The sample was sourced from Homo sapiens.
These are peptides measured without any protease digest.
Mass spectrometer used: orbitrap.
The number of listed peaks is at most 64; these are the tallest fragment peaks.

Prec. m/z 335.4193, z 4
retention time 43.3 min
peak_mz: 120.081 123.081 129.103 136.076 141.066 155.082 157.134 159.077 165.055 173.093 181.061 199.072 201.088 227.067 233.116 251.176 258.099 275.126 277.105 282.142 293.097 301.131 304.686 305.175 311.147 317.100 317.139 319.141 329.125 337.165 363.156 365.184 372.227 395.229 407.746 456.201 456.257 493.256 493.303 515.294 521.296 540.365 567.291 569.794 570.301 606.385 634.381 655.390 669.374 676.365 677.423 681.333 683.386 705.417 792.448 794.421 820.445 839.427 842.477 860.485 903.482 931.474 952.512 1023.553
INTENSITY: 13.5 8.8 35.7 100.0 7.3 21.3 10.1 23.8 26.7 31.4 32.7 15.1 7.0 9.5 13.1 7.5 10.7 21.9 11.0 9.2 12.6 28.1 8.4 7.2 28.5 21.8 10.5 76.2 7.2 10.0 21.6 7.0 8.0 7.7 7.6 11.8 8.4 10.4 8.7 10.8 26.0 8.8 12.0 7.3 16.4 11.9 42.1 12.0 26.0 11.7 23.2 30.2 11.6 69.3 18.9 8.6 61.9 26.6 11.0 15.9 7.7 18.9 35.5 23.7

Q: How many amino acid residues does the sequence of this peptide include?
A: 11 amino acid residues.

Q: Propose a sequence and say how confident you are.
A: AEDAIRNLHHY
Reliability: 99%

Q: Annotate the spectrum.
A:
- 136.076: Y immonium
- 173.093: a2
- 201.088: b2
- 301.131: y2-H2O
- 319.141: y2
- 456.201: y3
- 456.257: internal DAIR
- 521.296: internal RNLH
- 569.794: y9++
- 839.427: y6
- 952.512: y7
- 1023.553: y8

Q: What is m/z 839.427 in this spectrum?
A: The annotation at m/z 839.427 is y6, which stands for the last 6 residues (RNLHHY), charge 1+.

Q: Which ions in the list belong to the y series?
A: y2, y3, y6, y7, y8 and y9.